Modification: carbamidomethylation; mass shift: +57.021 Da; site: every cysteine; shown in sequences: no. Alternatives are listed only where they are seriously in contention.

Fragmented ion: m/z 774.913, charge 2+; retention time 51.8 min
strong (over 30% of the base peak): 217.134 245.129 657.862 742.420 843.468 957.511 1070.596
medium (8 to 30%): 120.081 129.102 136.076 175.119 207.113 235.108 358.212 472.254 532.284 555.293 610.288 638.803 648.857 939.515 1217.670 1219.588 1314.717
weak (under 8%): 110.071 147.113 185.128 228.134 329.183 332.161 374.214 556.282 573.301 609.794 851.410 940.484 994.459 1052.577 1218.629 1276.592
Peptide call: YAPFLNTPISAAQR
Match confidence: near certain, 99%
Theoretical neutral mass: 1547.8096 Da; Bonds covered: 9 of 13; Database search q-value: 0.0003; Measured neutral mass: 1547.811 Da
Peak assignments:
  120.08 imm. F
  136.08 imm. Y
  175.12 y1
  207.11 a2
  217.13 internal PF-CO
  228.13 internal LN
  235.11 b2
  245.13 internal PF
  329.18 internal LNT
  332.16 b3
  358.21 internal PFL
  374.21 y3
  472.25 internal PFLN
  532.28 y5
  573.30 internal PFLNT
  648.86 y12-H2O++
  657.86 y12++
  742.42 y7
  843.47 y8
  940.48 y9-NH3
  957.51 y9
  1052.58 y10-H2O
  1070.60 y10
  1217.67 y11
  1314.72 y12

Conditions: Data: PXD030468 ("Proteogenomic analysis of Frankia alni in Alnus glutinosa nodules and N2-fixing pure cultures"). The protein sample was treated with trypsin for digestion. Spectra from Q Exactive HF.